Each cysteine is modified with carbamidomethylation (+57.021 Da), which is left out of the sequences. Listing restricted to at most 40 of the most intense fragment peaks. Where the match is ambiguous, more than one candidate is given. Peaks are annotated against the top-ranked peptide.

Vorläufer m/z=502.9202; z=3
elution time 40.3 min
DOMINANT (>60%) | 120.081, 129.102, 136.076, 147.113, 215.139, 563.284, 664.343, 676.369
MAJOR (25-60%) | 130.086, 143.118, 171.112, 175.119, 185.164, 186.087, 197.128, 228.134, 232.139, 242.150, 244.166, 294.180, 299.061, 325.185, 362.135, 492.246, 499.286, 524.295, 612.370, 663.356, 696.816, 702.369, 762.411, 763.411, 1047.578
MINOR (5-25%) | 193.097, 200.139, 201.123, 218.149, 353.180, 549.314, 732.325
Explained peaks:
y1 +K	147.113
y2 +P	244.166
y4 +TM(ox)	492.246
y5 +A	563.284
y6 +L	676.369
b7	732.325
y1-H2O	129.102
y1-NH3	130.086
y5-CH4SO	499.286
y6-CH4SO	612.370
b4-H2O	353.180
int. AAV	242.150
int. VDM(ox)	362.135
Best match: EAAVVDM(ox)VLATM(ox)PK [very likely, 90%]
Formula: C64H111N15O22S2; Calculated monoisotopic mass: 1505.7470 Da; Explained intensity: 38%; Protein match: Flotillin-1 (Flo-1, A0A2B4SGY9); Protein positions: 352-365; Observed mass: 1505.739 Da; Order not fixed by the main ion series: E1-M7, T11-M12

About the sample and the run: Organism of origin: Stylophora pistillata. The sample: material: whole body tissue; treatment: seawater pCO2 ~940 ppm; time: 62 days; medium: seawater at 28 C; method: Q Exactive HF, label-free. The protease used was trypsin. Fragmented using HCD.